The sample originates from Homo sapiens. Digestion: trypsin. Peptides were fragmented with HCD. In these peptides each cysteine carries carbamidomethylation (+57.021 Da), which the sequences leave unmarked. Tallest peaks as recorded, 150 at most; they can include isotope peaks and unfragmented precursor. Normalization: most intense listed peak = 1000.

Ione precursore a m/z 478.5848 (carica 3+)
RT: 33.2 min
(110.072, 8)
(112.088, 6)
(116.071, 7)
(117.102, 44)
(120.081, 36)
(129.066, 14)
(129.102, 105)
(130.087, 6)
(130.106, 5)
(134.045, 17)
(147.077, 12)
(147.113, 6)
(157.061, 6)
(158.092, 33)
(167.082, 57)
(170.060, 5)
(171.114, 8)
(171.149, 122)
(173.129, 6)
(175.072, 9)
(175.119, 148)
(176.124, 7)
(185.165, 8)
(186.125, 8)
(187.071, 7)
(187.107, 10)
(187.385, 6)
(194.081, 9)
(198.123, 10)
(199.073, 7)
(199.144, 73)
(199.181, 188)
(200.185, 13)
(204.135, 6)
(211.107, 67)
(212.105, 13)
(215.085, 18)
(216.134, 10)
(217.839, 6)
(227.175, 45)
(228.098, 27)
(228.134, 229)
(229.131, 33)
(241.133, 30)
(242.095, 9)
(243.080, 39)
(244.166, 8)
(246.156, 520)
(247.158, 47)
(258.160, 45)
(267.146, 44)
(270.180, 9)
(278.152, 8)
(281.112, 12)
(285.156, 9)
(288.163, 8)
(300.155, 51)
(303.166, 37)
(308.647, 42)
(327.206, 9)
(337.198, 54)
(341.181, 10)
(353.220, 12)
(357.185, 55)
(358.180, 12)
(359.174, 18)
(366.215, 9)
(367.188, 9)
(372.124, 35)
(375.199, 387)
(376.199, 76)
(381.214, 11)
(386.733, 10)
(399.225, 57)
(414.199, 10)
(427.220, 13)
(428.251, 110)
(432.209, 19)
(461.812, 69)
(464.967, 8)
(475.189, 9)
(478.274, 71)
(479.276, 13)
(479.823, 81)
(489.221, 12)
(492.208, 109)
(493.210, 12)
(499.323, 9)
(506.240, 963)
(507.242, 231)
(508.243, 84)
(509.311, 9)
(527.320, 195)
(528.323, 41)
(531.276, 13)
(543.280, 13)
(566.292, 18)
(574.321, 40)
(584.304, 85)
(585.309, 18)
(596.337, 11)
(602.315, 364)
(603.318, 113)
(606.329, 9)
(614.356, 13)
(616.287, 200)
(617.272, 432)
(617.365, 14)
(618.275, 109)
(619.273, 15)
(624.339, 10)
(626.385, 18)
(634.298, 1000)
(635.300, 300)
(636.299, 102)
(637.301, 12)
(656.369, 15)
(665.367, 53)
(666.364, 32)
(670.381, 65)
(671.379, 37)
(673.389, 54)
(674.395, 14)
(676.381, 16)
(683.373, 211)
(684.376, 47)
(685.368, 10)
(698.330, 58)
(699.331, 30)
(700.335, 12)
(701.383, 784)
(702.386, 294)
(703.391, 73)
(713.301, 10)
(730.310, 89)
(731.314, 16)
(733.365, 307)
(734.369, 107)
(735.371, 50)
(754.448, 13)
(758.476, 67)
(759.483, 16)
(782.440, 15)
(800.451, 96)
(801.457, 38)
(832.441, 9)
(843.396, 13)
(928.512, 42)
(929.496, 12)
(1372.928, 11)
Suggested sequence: SSKEGLVVQMEAR (confidence 98%)
PTMs: none
Monoisotopic mass: 1432.7344 Da
Mass error: -1.3 ppm
Bonds covered: 10 of 12
Protein match: Cingulin-like protein 1 (CGNL1, Q0VF96)
Location: 1142-1154
Measured neutral mass: 1432.733 Da
Residues the ladder does not order: G5-L6
Identified fragments:
- y1, 175.119
- y2, 246.156
- y3, 375.199
- y4, 506.240
- y5, 634.298
- y6, 733.365
- y6++, 367.188
- y7, 832.441
- y10++, 566.292
- b2, 175.072
- b3, 303.166
- b4, 432.209
- b6, 602.315
- b7, 701.383
- b8, 800.451
- b9, 928.512
- y1-NH3, 158.092
- y2-NH3, 229.131
- y3-H2O, 357.185
- y5-H2O, 616.287
- y5-NH3, 617.272
- y5-H2O++, 308.647
- y6-H2O++, 358.180
- b2-H2O, 157.061
- b3-H2O, 285.156
- b4-H2O, 414.199
- b6-H2O, 584.304
- b7-H2O, 683.373
- b8-H2O, 782.440
- a2, 147.077
- a6, 574.321
- a7, 673.389
- GL internal, 171.114
- VV-CO internal, 171.149
- EG internal, 187.071
- SK-H2O internal, 198.123
- VV internal, 199.144
- SK internal, 216.134
- VQ internal, 228.134
- GLV internal, 270.180
- EGL internal, 300.155
- VVQ internal, 327.206
- VQM internal, 359.174
- EGLV internal, 399.225
- KEGL internal, 428.251
- immonium R-NH3, 112.088
- y1 iso1, 176.124
- y2 iso1, 247.158
- y3 iso1, 376.199
- y4 iso1, 507.242
- y4 iso2, 508.243
- b6-H2O iso1, 585.309
- b6 iso1, 603.318
- y5-NH3 iso1, 618.275
- y5-NH3 iso2, 619.273
- y5 iso1, 635.300
- y5 iso2, 636.299
- y5 iso3, 637.301
- a7 iso1, 674.395
- b7-H2O iso1, 684.376
- b7 iso1, 702.386
- b7 iso2, 703.391
- y6 iso1, 734.369
- y6 iso2, 735.371
- b8 iso1, 801.457